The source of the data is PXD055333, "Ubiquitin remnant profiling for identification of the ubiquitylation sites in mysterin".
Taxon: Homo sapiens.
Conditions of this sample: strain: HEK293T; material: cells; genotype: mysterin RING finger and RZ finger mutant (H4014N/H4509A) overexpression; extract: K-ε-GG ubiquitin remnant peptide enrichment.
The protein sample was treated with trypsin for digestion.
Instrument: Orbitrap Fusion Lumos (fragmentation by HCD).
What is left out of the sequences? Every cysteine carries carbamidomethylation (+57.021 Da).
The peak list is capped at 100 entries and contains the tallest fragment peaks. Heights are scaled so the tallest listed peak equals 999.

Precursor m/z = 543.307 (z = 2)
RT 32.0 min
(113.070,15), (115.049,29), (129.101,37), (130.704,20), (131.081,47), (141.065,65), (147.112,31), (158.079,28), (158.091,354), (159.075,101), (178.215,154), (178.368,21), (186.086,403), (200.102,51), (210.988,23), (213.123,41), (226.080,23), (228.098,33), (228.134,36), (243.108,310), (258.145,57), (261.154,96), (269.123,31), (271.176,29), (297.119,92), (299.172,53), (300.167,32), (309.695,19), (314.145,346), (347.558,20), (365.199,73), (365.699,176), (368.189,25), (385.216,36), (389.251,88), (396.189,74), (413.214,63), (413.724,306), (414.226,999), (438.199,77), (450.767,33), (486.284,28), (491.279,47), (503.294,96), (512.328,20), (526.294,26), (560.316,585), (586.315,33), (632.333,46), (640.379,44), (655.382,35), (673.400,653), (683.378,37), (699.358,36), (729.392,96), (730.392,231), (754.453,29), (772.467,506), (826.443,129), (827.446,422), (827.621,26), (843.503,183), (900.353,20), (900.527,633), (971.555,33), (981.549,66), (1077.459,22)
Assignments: y1 +K (147.112), y3 +GG (261.154), y4 +K[GG] (503.294), y5 +G (560.316), y6 +I (673.400), y7 +V (772.467), y8 +A (843.503), y9 +G (900.527), y9++ (450.767), y10 +A (971.555), y10++ (486.284), b2 +NA (186.086), b3 +G (243.108), b4 +A (314.145), b5 +V (413.214), b6 +I (526.294), y1-H2O (129.101), b3-NH3 (226.080), b4-NH3 (297.119), b5-NH3 (396.189), a2 (158.091), a5 (385.216), int(GG) (115.049), int(AGA) (200.102), int(GAV) (228.134), int(AGAV) (299.172), int(GK[GG]) (300.167)
Potential peptides:
1. NAGAVIGK[GG]GGK - near certain
Modified residues: a diglycine remnant of ubiquitin on K8
Molecular formula: C45H80N16O15
Calculated monoisotopic mass: 1084.5989 Da
Share of listed intensity explained: 56%
Bond coverage: 9 of 10
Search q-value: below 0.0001
Protein match: Heterogeneous nuclear ribonucleoprotein K (HNRNPK, P61978)
Location: 53-63
Protein's organism: Homo sapiens
Neutral mass: 1084.599 Da